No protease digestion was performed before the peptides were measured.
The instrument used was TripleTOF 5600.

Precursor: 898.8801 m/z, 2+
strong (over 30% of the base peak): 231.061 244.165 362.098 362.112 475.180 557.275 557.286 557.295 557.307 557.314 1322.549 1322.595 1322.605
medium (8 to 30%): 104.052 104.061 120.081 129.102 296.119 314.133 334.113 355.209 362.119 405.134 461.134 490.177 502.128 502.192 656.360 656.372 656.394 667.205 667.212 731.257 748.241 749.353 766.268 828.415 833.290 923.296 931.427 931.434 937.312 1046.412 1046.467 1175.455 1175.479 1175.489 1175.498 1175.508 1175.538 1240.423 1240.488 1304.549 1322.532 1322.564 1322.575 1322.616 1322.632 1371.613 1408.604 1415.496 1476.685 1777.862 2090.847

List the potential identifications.
DDMIFEDCGDVPSEPK (confidence 99%)

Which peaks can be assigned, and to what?
imm(M) at 104.052, imm(F) at 120.081, y1-H2O at 129.102, b2 at 231.061, y2 at 244.165, int. PSE-H2O at 296.119, int. PSE at 314.133, a3 at 334.113, y3-H2O at 355.209, b3 at 362.098, b4 at 475.180, y5 at 557.295, y6 at 656.360, y8 at 828.415, y9 at 931.427, y10 at 1046.467, y11 at 1175.489, b11 at 1240.423, y12-H2O at 1304.549, y12 at 1322.564

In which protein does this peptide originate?
Sodium/potassium-transporting ATPase subunit beta-1 (ATP1B1, P05026), residues 119 to 134.

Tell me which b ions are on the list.
b2, b3, b4 and b11.